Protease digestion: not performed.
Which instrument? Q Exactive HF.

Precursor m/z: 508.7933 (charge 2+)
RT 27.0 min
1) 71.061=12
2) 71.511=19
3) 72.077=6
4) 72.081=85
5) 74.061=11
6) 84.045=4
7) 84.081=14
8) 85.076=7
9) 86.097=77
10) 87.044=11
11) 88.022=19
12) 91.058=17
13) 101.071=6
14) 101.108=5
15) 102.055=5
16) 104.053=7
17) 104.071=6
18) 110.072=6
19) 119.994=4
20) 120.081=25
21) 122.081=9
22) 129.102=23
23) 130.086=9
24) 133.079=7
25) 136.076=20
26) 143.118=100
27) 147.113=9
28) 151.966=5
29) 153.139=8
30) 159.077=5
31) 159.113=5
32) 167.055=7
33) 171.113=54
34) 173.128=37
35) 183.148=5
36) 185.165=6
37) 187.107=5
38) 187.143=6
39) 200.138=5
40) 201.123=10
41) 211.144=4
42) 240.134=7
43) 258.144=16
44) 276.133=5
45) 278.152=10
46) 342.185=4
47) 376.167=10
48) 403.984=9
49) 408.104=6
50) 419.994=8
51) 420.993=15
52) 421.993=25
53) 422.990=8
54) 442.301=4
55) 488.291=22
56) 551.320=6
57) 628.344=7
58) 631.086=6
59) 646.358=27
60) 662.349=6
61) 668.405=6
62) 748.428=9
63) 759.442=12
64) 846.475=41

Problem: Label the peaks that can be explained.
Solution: imm(V) at 72.081, imm(T) at 74.061, imm(K-17) at 84.081, imm(L/I) at 86.097, imm(K) at 101.108, imm(M) at 104.053, y(1)-18 at 129.102, y(1)-17 at 130.086, a(2) at 143.118, y(1) at 147.113, int(GT) at 159.077, int(VS-28) at 159.113, b(2) at 171.113, int(SL-28) at 173.128, int(PI-28) at 183.148, int(VS) at 187.107, int(SL) at 201.123, int(PI) at 211.144, b(3)-18 at 240.134, b(3) at 258.144, y(2) at 278.152, int(PIM) at 342.185, y(4) at 488.291, y(6)-18 at 628.344, y(6) at 646.358, y(7) at 759.442, y(8) at 846.475

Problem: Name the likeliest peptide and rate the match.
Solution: AVSLGTPIMK (almost certain, 99%)

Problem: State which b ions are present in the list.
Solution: b2 and b3.

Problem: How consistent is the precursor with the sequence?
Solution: Compared with the calculated m/z (508.7941), the error amounts to -1.5 ppm.

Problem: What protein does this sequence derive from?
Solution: Protein ECT2 (ECT2, Q9H8V3), residues 230 to 239.